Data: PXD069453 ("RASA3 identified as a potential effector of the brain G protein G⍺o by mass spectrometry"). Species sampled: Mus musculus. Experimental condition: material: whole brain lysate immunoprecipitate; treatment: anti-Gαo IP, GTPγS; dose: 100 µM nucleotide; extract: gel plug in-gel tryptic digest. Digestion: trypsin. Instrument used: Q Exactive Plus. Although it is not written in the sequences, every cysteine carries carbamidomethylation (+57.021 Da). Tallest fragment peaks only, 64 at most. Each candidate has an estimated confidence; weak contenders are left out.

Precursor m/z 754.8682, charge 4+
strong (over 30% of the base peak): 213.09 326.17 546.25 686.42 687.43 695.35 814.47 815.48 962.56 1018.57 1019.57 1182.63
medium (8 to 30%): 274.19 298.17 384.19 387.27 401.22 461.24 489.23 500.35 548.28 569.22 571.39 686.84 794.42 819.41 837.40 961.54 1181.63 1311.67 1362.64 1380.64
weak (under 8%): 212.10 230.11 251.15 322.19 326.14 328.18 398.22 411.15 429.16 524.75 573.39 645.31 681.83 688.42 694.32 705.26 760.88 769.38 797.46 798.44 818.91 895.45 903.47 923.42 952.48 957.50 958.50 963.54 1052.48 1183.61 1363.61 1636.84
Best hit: RPSGSQHSPNLQTFVPDTDGTVFFPER (very likely)
Modifications: none | Molecular formula: C133H198N38O43 | Backbone bonds with an ion: 12 of 26 | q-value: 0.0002 | From protein: Rho GTPase-activating protein 39 (Arhgap39, P59281) | Residues: 240-266 | Species: Mus musculus | Residues whose order the peaks leave open: R1-G4, S5-S8, P9-N10, L11-Q12, T13-F14, P16-D19, P25-R27
Assignments:
695.35 → y5
548.28 → y4
401.22 → y3
1380.64 → y12
794.42 → y6
837.40 → b8
686.84 → b13-H2O++
384.19 → y3-NH3
1362.64 → y12-H2O
429.16 → internal-PDTD
524.75 → b10++
818.91 → b15++
681.83 → y12-H2O++
952.48 → y8
760.88 → b14-NH3++
895.45 → y7
769.38 → b14++
1363.61 → y12-NH3
1636.84 → b15
398.22 → b4
1052.48 → b20-H2O++
645.31 → b12++